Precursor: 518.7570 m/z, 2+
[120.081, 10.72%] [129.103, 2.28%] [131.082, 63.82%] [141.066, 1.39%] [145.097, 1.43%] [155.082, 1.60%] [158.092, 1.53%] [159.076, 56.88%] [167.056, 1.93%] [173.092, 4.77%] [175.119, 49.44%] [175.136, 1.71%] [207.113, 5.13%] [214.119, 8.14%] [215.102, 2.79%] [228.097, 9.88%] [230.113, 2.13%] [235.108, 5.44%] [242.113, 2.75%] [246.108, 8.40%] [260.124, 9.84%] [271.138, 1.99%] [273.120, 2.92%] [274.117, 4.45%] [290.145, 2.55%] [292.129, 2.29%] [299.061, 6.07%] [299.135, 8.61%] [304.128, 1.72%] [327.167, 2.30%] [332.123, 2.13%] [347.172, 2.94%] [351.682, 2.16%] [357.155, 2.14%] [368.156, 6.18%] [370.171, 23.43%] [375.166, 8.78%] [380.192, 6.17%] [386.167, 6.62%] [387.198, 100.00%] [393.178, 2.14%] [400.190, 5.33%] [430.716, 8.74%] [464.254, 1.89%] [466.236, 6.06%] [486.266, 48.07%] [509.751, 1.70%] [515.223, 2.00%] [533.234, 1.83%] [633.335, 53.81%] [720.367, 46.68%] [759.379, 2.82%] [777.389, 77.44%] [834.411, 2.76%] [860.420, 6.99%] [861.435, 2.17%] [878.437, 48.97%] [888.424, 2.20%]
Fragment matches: 175.119 -> y1 +R, 290.145 -> y2 +D, 387.198 -> y3 +P, 486.266 -> y4 +V, 633.335 -> y5 +F, 720.367 -> y6 +S, 777.389 -> y7 +G, 878.437 -> y8 +T, 159.076 -> b2 +SA, 260.124 -> b3 +T, 158.092 -> y1-NH3, 273.120 -> y2-NH3, 370.171 -> y3-NH3, 351.682 -> y6-H2O++, 759.379 -> y7-H2O, 380.192 -> y7-H2O++, 860.420 -> y8-H2O, 430.716 -> y8-H2O++, 466.236 -> y9-H2O++, 141.066 -> b2-H2O, 242.113 -> b3-H2O, 299.135 -> b4-H2O, 386.167 -> b5-H2O, 533.234 -> b6-H2O, 131.082 -> a2, 509.751 -> precursor-H2O++, 145.097 -> internal AT-CO, 155.082 -> internal AT-H2O, 173.092 -> internal AT, 207.113 -> internal SF-CO, 228.097 -> internal TGS-H2O, 230.113 -> internal ATG, 235.108 -> internal SF, 246.108 -> internal TGS, 274.117 -> internal GSF-H2O, 292.129 -> internal GSF, 393.178 -> internal TGSF, 120.081 -> F immonium
Interpretation: SATGSFVPDR
Estimated confidence: 99%
Theoretical neutral mass: 1035.4985 Da
Observed mass: 1035.499 Da

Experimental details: Protease used: trypsin. The instrument in this experiment was Q Exactive.